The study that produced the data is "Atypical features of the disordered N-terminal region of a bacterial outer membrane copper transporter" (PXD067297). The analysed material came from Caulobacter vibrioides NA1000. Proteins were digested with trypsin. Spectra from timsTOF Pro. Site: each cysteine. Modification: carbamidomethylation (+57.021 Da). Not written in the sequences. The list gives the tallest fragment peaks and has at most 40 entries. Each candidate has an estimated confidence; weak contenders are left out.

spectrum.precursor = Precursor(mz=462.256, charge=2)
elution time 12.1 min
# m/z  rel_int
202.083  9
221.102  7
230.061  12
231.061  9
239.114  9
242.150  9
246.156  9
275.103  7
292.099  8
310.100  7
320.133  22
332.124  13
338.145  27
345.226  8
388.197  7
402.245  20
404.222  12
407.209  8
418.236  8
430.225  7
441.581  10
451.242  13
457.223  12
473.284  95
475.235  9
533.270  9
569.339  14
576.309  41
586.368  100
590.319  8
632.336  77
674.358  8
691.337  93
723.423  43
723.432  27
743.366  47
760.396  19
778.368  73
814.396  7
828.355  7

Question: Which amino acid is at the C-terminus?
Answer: Residue: arginine (R).

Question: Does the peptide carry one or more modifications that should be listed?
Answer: No, none.

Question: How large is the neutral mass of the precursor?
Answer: From (m/z − 1.00728) × 2 we get 922.497 Da.

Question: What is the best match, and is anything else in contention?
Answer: AEHLAGVAR
Posterior probability: 99%

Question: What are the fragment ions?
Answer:
246.156	y2
345.226	y3
402.245	y4
473.284	y5
586.368	y6
723.423	y7
338.145	b3
569.339	y6-NH3
320.133	b3-H2O
242.150	int. LAG